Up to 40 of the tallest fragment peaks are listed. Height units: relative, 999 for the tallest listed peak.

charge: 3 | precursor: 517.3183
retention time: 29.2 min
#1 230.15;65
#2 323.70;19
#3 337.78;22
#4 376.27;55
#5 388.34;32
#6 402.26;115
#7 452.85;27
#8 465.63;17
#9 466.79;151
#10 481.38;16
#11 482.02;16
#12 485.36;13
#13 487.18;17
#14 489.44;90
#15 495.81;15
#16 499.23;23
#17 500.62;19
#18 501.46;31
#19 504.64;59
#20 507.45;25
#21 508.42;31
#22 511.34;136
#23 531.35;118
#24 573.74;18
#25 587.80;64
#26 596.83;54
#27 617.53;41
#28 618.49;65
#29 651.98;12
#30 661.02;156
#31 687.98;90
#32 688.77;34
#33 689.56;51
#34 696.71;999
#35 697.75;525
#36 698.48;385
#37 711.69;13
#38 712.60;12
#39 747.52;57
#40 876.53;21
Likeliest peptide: (+229.16)-SK(+229.16)EEELK(+229.16) (confident)
Modifications: a TMT 6/10/11-plex tag on the N-terminus, a TMT 6/10/11-plex tag on K2 and a TMT 6/10/11-plex tag on K7 | Formula: C60[13C]12H123N12[15N]3O21 | Calculated mass: 1548.9332 Da | Precursor error: -0.1 ppm | Precursor neutral mass: 1548.933 Da | Order not shown by the fragments: none
Peak identities:
337.78,b2^2+
376.27,y1
402.26,b3^2+
466.79,b4^2+
489.44,y2
511.34,precursor-H2O^3+
531.35,b5^2+
587.80,b6^2+
617.53,y6^2+
618.49,y3
747.52,y4
876.53,y5

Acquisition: This sample is of Homo sapiens origin. The enzyme used for digestion was trypsin. Which instrument and fragmentation? Orbitrap Fusion Lumos and CID. Low-resolution MS/MS; allow 0.5 m/z on fragment masses.